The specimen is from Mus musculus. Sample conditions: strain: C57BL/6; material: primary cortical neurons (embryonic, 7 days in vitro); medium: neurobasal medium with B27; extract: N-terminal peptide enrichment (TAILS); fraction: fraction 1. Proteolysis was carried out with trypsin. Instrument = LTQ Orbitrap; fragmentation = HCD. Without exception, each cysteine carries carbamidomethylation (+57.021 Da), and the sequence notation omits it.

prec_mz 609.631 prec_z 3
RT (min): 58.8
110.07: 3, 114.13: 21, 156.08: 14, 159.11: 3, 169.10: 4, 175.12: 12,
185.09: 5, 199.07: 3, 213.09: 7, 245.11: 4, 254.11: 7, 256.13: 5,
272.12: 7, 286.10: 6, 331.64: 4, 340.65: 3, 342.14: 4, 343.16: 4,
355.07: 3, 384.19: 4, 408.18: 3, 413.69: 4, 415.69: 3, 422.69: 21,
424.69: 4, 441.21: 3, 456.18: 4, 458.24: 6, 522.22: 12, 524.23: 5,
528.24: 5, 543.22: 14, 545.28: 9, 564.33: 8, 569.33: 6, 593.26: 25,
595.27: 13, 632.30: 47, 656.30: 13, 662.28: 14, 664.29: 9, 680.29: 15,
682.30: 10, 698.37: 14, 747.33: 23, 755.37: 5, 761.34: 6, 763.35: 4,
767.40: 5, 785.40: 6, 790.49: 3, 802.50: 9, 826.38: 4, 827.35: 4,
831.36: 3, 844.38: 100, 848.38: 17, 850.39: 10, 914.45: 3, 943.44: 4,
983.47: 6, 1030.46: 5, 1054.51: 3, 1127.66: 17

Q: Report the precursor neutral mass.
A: From (m/z − 1.00728) × 3 we get 1825.871 Da.

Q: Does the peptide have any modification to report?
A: Yes, dimethylation on the N-terminus.

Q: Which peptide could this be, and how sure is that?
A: [Dimethyl]-LPATSAESESAVISNGEH
Certainty: probable
Also possible: nothing close

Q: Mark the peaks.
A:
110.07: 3 immonium H, 114.13: 21 a1, 156.08: 14 y1, 159.11: 3 unassigned, 169.10: 4 unassigned, 175.12: 12 unassigned,
185.09: 5 unassigned, 199.07: 3 unassigned, 213.09: 7 unassigned, 245.11: 4 unassigned, 254.11: 7 unassigned, 256.13: 5 unassigned,
272.12: 7 unassigned, 286.10: 6 unassigned, 331.64: 4 unassigned, 340.65: 3 unassigned, 342.14: 4 y3, 343.16: 4 unassigned,
355.07: 3 unassigned, 384.19: 4 unassigned, 408.18: 3 unassigned, 413.69: 4 unassigned, 415.69: 3 unassigned, 422.69: 21 unassigned,
424.69: 4 unassigned, 441.21: 3 unassigned, 456.18: 4 y4, 458.24: 6 unassigned, 522.22: 12 unassigned, 524.23: 5 unassigned,
528.24: 5 unassigned, 543.22: 14 y5, 545.28: 9 unassigned, 564.33: 8 unassigned, 569.33: 6 b6, 593.26: 25 unassigned,
595.27: 13 unassigned, 632.30: 47 unassigned, 656.30: 13 y6, 662.28: 14 unassigned, 664.29: 9 unassigned, 680.29: 15 unassigned,
682.30: 10 unassigned, 698.37: 14 b7, 747.33: 23 unassigned, 755.37: 5 y7, 761.34: 6 unassigned, 763.35: 4 unassigned,
767.40: 5 b8-H2O, 785.40: 6 b8, 790.49: 3 unassigned, 802.50: 9 unassigned, 826.38: 4 unassigned, 827.35: 4 unassigned,
831.36: 3 unassigned, 844.38: 100 unassigned, 848.38: 17 unassigned, 850.39: 10 unassigned, 914.45: 3 b9, 943.44: 4 unassigned,
983.47: 6 b10-H2O, 1030.46: 5 unassigned, 1054.51: 3 b11-H2O, 1127.66: 17 unassigned

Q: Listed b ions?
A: b6, b7, b8 and b9.

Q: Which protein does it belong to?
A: Hydroxymethylglutaryl-CoA synthase, cytoplasmic (Hmgcs1, Q8JZK9), residues 503 to 520.

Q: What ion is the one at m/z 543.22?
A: m/z 543.22 is assigned as y5, that is, the last 5 residues (SNGEH), charge 1+.

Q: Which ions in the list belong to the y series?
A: y1, y3, y4, y5, y6 and y7.